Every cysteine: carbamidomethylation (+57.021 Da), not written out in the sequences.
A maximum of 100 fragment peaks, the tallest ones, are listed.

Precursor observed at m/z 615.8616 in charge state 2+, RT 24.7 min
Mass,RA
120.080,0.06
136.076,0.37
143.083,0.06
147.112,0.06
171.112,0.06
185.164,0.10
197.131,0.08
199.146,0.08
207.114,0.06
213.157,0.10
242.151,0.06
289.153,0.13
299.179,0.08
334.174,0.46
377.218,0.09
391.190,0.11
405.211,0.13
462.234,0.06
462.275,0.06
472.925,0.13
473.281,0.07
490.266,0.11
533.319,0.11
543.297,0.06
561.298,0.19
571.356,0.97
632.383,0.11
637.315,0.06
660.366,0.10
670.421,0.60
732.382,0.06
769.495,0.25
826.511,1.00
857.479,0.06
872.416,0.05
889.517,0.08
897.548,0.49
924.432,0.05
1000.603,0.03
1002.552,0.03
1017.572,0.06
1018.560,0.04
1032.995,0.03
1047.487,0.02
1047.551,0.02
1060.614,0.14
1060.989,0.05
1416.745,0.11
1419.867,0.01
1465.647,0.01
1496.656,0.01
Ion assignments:
mz,ion
136.076,Imm-Y
171.112,b2
334.174,b3
377.218,a4
405.211,b4
462.234,b5
543.297,b6-18
561.298,b6
571.356,y5
660.366,b7
670.421,y6
769.495,y7
826.511,y8
897.548,y9
1060.614,y10
Top candidate: GIYAGVVPVSLR, probability 99%
Modified residues: none; Elemental formula: C57H95N15O15; Calculated monoisotopic mass: 1229.7132 Da; Error: -3.7 ppm; Backbone bonds with an ion: 6 of 11; Measured neutral mass: 1229.709 Da; Order not shown by the fragments: G1-I2, P8-R12

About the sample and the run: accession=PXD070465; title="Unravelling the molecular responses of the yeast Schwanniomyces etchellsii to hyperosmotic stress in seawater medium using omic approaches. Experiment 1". The sample: organism: Schwanniomyces etchellsii; strain: CECT 11406; material: yeast cells. The sample was digested using trypsin. Data acquired on TripleTOF 6600+.